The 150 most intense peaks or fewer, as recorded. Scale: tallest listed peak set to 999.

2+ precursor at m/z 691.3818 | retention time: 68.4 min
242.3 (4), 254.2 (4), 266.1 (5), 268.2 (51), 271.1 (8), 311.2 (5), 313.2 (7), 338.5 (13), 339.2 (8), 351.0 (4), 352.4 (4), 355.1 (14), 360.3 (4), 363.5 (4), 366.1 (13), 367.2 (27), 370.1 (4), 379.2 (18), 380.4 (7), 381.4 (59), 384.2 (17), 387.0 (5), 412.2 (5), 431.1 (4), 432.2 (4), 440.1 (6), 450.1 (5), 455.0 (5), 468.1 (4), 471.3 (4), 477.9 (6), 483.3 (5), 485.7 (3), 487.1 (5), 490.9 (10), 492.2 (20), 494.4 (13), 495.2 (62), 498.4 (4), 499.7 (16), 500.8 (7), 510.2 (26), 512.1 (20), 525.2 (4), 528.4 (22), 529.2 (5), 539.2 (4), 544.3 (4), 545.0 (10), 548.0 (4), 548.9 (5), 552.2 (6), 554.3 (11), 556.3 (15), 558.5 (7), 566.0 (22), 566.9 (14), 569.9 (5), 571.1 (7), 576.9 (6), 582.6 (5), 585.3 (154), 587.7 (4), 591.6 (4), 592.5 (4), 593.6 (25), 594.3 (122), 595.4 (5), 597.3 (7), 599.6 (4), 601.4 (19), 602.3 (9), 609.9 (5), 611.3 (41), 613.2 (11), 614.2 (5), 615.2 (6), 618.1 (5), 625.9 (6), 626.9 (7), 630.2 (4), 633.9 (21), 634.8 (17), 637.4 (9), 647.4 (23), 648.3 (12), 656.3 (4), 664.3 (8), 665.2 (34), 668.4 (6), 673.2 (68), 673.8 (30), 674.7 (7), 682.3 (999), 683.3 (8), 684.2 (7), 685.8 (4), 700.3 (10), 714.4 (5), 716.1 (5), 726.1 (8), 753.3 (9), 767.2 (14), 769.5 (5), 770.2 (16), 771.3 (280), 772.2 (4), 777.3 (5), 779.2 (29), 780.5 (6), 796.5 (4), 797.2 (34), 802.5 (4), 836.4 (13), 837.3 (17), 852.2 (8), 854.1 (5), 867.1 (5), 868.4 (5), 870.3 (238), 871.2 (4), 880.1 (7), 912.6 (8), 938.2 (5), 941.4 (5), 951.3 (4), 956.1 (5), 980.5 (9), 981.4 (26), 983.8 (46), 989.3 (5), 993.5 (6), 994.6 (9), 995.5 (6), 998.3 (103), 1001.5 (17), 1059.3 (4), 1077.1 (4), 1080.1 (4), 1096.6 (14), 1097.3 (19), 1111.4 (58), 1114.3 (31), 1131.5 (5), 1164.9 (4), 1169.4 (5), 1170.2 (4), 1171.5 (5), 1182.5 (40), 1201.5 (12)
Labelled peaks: 268.2 y2, 381.4 y3, 528.4 y4, 585.3 y5, 771.3 y7, 870.3 y8, 998.3 y9, 1111.4 y10, 1182.5 y11, 611.3 b6, 797.2 b8, 1114.3 b11, 510.2 y4-H2O, 981.4 y9-NH3, 367.2 b4-NH3, 495.2 b5-NH3, 594.3 b6-NH3, 665.2 b7-NH3, 779.2 b8-H2O, 529.2 y4 13C, 595.4 b6-NH3 13C, 772.2 y7 13C, 871.2 y8 13C
Ranked matches: {"QAALQVADGFISR[Label:13C(6)]": "99%"}
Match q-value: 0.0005; From protein: Macrophage-capping protein (Capg, P24452); Species: Mus musculus; Neutral mass: 1380.749 Da; Residues whose order the peaks leave open: Q1-A2, A7-D8, S12-R13

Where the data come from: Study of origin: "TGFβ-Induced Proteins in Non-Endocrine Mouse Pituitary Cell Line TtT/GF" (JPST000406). Taxonomy: Mus musculus. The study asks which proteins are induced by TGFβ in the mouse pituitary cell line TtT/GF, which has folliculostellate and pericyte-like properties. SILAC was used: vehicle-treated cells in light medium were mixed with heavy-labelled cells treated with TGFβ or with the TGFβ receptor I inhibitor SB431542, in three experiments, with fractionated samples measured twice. Conditions of this sample: strain: TtT/GF; material: cultured cells; silac mix: vehicle (light) and SB431542 TGFβ receptor I inhibitor (heavy); fraction: fraction 10. Enzymatic digestion was performed using trypsin. Tandem mass spectra were obtained on LTQ Orbitrap. Fragment masses are of low resolution, good to about 0.5 m/z.